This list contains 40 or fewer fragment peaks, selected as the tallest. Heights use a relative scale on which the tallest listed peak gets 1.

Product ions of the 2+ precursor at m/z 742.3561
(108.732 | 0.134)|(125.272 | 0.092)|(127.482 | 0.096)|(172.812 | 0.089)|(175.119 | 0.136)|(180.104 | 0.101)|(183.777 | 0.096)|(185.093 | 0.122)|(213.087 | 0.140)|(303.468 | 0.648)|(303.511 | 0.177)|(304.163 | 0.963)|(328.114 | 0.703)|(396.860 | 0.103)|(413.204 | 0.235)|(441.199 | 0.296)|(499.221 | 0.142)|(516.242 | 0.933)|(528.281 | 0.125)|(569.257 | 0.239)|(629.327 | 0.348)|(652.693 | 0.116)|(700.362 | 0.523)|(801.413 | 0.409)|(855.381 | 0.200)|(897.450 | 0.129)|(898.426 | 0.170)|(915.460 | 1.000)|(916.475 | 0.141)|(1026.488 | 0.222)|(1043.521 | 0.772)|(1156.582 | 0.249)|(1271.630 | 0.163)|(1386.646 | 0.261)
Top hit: PDDLQNTALPDER (very high)
Modified residues: none; Bond coverage: 11 of 12; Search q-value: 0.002; Measured neutral mass: 1482.698 Da
What each peak is:
(108.732 | 0.134) unknown|(125.272 | 0.092) unknown|(127.482 | 0.096) unknown|(172.812 | 0.089) unknown|(175.119 | 0.136) y1|(180.104 | 0.101) unknown|(183.777 | 0.096) unknown|(185.093 | 0.122) a2|(213.087 | 0.140) b2|(303.468 | 0.648) unknown|(303.511 | 0.177) unknown|(304.163 | 0.963) y2|(328.114 | 0.703) b3|(396.860 | 0.103) unknown|(413.204 | 0.235) a4|(441.199 | 0.296) b4|(499.221 | 0.142) y4-NH3|(516.242 | 0.933) y4|(528.281 | 0.125) unknown|(569.257 | 0.239) b5|(629.327 | 0.348) y5|(652.693 | 0.116) unknown|(700.362 | 0.523) y6|(801.413 | 0.409) y7|(855.381 | 0.200) b8|(897.450 | 0.129) y8-H2O|(898.426 | 0.170) y8-NH3|(915.460 | 1.000) y8|(916.475 | 0.141) unknown|(1026.488 | 0.222) y9-NH3|(1043.521 | 0.772) y9|(1156.582 | 0.249) y10|(1271.630 | 0.163) y11|(1386.646 | 0.261) y12

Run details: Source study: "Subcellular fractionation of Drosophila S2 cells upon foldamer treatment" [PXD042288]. The sample originates from Drosophila melanogaster. Sample details: material: cultured cells; medium: Schneider's Drosophila medium; time: 48 h. Proteolytic enzyme: trypsin. The instrument was Q Exactive HF, and the fragmentation method was HCD.